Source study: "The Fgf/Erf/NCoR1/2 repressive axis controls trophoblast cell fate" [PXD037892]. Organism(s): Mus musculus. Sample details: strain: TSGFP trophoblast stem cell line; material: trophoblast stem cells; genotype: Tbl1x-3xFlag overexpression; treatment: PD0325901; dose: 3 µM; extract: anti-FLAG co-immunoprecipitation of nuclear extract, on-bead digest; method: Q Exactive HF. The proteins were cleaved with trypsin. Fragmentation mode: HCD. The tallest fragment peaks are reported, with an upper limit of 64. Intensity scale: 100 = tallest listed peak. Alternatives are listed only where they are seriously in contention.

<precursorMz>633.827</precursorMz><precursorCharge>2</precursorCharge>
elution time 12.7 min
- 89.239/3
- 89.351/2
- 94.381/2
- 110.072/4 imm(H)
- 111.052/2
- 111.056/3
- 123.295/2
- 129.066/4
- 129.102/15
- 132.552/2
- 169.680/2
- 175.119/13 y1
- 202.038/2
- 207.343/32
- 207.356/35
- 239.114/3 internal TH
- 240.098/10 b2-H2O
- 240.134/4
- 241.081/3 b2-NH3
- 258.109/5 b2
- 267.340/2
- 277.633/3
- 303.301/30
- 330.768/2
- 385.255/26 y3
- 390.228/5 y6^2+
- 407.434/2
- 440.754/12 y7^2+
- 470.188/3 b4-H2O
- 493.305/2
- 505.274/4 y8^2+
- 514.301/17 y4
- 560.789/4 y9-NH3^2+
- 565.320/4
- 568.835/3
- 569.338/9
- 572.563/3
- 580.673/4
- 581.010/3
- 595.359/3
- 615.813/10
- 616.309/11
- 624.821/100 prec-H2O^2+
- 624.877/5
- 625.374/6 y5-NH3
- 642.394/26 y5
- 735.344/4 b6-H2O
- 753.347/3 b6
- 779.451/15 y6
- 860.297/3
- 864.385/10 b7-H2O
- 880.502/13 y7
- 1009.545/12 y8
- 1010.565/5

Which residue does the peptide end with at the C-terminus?
Arginine, R.

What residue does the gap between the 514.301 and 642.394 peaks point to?
It works out to 128.093, which fits lysine (K) (residue mass 128.095).

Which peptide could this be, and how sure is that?
EQETHKEPIR (confidence 0.99)

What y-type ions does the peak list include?
y1, y3, y4, y5, y6, y7 and y8.

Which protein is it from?
Origin recognition complex subunit 1 (Orc1, Q9Z1N2), residues 359 to 368.

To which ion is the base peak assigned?
mz=624.821; ion=prec-H2O^2+; description=the whole peptide after loss of water